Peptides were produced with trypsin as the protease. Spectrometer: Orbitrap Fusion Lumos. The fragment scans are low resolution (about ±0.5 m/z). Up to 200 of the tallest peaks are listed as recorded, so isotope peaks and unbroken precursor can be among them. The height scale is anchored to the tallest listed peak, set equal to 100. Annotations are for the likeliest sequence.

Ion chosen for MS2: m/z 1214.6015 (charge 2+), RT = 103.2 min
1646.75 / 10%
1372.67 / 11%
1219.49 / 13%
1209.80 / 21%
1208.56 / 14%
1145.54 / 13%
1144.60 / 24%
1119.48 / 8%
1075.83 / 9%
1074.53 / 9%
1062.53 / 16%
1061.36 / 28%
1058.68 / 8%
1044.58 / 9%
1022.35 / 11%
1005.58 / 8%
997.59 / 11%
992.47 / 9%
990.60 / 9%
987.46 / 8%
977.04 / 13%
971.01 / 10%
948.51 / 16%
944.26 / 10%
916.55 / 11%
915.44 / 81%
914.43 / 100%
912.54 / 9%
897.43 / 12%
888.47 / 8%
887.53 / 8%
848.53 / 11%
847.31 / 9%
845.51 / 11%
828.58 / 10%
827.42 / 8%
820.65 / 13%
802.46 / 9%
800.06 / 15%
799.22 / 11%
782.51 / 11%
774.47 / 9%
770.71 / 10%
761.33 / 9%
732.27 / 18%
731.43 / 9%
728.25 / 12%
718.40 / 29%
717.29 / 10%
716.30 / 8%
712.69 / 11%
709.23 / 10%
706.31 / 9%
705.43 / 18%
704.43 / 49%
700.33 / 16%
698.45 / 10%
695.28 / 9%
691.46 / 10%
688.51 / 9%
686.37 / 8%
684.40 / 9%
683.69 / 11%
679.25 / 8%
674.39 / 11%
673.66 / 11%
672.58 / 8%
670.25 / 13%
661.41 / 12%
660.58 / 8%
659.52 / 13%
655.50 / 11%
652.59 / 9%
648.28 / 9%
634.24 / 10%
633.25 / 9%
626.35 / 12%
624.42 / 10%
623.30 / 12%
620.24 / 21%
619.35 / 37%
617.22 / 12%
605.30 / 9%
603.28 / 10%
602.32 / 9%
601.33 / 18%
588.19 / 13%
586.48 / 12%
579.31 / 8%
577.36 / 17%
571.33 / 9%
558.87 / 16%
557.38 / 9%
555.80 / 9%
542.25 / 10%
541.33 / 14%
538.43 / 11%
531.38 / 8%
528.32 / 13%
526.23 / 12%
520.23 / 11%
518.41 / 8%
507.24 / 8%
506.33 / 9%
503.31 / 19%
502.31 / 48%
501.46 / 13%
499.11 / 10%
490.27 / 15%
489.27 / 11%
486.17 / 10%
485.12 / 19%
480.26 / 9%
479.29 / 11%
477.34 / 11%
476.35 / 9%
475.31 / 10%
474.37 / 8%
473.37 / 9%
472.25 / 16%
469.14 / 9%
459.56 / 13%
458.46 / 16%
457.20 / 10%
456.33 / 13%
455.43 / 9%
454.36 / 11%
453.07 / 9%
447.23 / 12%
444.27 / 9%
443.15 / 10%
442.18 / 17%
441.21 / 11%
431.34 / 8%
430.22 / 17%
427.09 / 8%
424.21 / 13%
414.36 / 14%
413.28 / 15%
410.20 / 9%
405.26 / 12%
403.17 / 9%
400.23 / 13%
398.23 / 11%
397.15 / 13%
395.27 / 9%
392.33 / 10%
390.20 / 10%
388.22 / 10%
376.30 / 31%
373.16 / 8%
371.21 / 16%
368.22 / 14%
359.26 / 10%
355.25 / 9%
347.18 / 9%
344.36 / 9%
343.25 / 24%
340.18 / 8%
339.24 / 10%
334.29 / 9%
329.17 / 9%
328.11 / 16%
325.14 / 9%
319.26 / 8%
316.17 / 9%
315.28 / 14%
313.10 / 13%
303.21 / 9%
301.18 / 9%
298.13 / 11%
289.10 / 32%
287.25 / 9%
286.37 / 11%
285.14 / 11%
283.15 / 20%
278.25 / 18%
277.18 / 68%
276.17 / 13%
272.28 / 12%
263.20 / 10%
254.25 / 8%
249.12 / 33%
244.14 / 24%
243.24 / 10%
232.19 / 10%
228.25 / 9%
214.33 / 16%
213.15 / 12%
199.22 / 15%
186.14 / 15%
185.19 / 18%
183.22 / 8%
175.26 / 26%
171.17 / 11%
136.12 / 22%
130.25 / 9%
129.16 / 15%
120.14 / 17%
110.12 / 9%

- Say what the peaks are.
  175.26 = y1, 289.10 = y2, 388.22 = y3, 502.31 = y4, 617.22 = y5, 704.43 = y6, 914.43 = y8, 1208.56 = y10, 277.18 = b2, 376.30 = b3, 447.23 = b4, 619.35 = b6, 718.40 = b7, 601.33 = b6-H2O, 700.33 = b7-H2O, 249.12 = a2, 120.14 = Imm-F, 136.12 = Imm-Y, 503.31 = y4 M+1, 602.32 = b6-H2O M+1, 705.43 = y6 M+1

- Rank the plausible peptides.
  LYVAGDVFQNIFM(ox)PISDNVNR
Certainty: very strong